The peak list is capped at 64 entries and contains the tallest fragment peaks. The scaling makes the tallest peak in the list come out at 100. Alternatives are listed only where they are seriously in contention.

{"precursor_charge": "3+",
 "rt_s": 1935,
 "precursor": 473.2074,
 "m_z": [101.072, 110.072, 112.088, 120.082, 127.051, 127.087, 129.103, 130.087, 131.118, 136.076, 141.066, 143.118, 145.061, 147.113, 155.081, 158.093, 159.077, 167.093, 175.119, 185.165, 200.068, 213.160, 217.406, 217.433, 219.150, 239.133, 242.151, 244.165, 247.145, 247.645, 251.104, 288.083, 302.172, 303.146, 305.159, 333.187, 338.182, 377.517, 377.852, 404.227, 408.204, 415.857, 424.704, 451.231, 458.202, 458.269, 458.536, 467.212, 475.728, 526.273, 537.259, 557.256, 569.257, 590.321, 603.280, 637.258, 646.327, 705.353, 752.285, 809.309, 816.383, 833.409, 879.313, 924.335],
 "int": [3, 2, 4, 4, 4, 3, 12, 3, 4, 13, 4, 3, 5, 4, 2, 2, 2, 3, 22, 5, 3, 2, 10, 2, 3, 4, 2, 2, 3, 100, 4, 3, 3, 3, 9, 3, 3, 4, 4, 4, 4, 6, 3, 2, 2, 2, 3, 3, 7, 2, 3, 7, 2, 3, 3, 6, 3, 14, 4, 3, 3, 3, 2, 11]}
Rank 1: DD[Carbamidomethyl]YSRDDYRR 0.15 or [Carbamidomethyl]-DDYSRDDYRR 0.10 or D[Carbamidomethyl]DYSRDDYRR 0.10 or none of these 0.65
Peak assignments for the leading candidate:
175.119,y1
247.645,y3^2+
305.159,y4^2+
377.517,y8^3+
288.083,b2
809.309,b6
924.335,b7
158.093,y1-NH3
239.133,y3-NH3^2+
475.728,y7-NH3^2+
557.256,y8-NH3^2+
251.104,internal YS
112.088,R-NH3 immonium
136.076,Y immonium
377.852,y8^3+ M+1

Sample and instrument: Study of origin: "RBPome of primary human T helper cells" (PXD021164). This sample is of Homo sapiens origin. Proteolytic enzyme: trypsin. The measurements used Q Exactive HF as the mass spectrometer and HCD for fragmentation.